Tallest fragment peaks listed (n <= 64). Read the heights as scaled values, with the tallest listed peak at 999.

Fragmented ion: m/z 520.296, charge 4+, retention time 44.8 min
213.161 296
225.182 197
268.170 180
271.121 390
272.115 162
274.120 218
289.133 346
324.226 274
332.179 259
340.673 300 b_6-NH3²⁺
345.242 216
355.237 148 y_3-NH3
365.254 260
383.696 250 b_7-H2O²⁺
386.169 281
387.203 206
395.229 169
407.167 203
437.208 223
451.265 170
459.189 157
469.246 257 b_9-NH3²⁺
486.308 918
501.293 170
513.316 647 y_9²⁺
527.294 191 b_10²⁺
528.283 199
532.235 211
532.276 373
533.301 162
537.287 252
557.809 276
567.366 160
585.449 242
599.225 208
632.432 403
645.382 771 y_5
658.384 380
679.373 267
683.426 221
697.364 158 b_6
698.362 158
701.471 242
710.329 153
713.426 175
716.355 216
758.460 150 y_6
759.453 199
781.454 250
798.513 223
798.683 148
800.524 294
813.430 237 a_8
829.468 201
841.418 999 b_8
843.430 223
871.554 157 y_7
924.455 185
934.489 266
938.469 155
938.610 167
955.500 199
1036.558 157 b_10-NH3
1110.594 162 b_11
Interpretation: PIRDTNSGLVGPLLIC[+57.0215]KPK (prob. 75%)

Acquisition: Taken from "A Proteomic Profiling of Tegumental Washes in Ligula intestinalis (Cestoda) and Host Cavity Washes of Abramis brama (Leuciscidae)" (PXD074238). Conditions of this sample: extract: PBS wash with protease inhibitors. Cleavage enzyme: trypsin. Instrument | timsTOF Pro.